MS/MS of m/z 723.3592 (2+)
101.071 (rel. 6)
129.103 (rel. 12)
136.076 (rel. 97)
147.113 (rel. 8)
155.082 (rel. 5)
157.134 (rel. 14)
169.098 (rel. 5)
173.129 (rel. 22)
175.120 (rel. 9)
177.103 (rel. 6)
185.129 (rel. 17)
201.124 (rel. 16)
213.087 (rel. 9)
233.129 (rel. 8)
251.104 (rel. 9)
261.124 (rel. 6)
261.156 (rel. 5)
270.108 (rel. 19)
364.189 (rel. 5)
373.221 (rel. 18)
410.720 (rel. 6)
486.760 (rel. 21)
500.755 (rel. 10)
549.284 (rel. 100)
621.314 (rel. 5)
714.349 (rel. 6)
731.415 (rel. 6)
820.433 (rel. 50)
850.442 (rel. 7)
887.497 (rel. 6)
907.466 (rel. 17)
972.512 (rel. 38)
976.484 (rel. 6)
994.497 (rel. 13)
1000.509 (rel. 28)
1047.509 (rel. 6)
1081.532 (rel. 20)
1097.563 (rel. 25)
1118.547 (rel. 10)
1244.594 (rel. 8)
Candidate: SLYSSSPGGAYVTR picked at isotope +1
Reliability: 0.90
Next best: none in contention
PTMs: none | Chemical formula: C63H97N17O22 | Theoretical neutral mass: 1443.6994 Da | Explained intensity: 42% | Bond coverage: 6 of 13
Marked peaks:
136.08 → Imm-Y
155.08 → int PG
173.13 → a2
175.12 → y1
201.12 → b2
251.10 → int YS
364.19 → b3
410.72 → y8++
714.35 → p-NH3++
820.43 → y8
907.47 → y9
976.48 → y10-H2O
994.50 → y10
1081.53 → y11
1244.59 → y12

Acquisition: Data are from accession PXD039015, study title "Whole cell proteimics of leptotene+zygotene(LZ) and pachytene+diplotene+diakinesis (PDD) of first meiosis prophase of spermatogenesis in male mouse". Sampled organism(s): Mus musculus. The peptides result from digestion with trypsin. For these measurements the instrument was Q Exactive Plus and fragmentation was done by HCD.